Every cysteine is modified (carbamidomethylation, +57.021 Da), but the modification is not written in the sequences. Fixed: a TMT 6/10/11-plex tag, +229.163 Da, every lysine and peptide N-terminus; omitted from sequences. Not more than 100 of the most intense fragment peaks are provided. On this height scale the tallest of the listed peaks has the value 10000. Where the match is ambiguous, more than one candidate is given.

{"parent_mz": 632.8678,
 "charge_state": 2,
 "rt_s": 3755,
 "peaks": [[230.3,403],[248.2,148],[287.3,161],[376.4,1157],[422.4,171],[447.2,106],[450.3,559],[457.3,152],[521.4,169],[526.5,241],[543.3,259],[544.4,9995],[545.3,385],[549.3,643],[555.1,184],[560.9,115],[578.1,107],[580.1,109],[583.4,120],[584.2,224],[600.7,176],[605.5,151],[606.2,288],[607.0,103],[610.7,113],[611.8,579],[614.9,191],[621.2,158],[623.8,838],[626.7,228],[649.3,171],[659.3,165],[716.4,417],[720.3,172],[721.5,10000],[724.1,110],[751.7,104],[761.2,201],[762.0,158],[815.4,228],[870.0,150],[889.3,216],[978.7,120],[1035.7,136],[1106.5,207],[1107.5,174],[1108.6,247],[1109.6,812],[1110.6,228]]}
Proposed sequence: GYVGDPAK [0.99]
Mods: only the fixed ones
Monoisotopic mass: 1263.7229 Da
Mass error: -1.4 ppm
Protein match: Linear gramicidin synthase subunit C (PAPYR_2616, A0ABQ8UQN4)
Protein positions: 11388-11395
Observed mass: 1263.721 Da
Residues whose order the peaks leave open: G1-Y2, P6-A7
Peak labels:
376.4: y(1)
450.3: b(2)
526.5: y(3)-H2O
544.4: y(3)
545.3: y(3) M+1
549.3: b(3)
606.2: b(4)
623.8: prec-H2O 2+
716.4: y(5)
721.5: b(5)
815.4: y(6)
889.3: b(7)

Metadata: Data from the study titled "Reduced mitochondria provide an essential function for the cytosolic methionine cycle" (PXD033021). The sample is from Paratrimastix pyriformis. Recorded for this sample: material: cells; tmt channels: differential centrifugation subcellular fractions (LOPIT). Enzymatic digestion was performed using trypsin. For these measurements the instrument was Orbitrap Fusion and fragmentation was done by CID. Fragments were measured at unit resolution, so match them within 0.5 m/z.